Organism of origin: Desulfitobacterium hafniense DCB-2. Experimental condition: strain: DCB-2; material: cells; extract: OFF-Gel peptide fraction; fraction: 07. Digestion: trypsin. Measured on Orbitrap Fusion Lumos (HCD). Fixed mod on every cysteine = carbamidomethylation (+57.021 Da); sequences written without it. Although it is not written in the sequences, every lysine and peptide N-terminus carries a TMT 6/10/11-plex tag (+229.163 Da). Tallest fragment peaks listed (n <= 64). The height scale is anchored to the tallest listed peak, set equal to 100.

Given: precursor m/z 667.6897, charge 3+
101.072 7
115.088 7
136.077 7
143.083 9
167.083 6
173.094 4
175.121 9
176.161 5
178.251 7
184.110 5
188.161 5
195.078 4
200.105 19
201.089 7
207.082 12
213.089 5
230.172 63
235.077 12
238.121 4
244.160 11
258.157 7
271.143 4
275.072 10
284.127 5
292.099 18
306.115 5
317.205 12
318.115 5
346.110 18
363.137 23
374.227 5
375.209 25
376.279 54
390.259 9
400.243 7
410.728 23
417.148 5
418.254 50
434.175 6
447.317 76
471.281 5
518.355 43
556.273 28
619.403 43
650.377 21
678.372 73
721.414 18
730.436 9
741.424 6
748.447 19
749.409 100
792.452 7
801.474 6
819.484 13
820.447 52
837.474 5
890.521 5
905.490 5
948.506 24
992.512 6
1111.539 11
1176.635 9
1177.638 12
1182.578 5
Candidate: STPYAAQM[Dioxidation]AAETAAK - fairly confident
PTMs: dioxidation on M8 | Chemical formula: C80[13C]8H143N19[15N]2O29S | Precursor error: +9.1 ppm | Matched intensity: 78% | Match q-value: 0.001 | Protein's organism: Desulfitobacterium hafniense | Measured neutral mass: 2000.047 Da | Residues whose order the peaks leave open: P3-Y4
Labelled peaks: 101.072: immonium Q, 115.088: internal AA-CO, 136.077: immonium Y, 143.083: internal AA, 173.094: internal TA, 200.105: internal AQ, 201.089: internal AE, 207.082: internal M[Dioxidation]A-CO, 230.172: intact tag, 235.077: internal M[Dioxidation]A, 271.143: internal AAQ, 292.099: internal QM[Dioxidation], 306.115: internal M[Dioxidation]AA, 317.205: b1, 363.137: internal AQM[Dioxidation], 376.279: y1, 390.259: a2, 400.243: b2-H2O, 418.254: b2, 434.175: internal AAQM[Dioxidation], 447.317: y2, 518.355: y3, 619.403: y4, 650.377: a4, 678.372: b4, 721.414: a5, 730.436: y5-H2O, 748.447: y5, 749.409: b5, 792.452: a6, 801.474: y6-H2O, 819.484: y6, 820.447: b6, 890.521: y7, 948.506: b7, 1111.539: b8, 1182.578: b9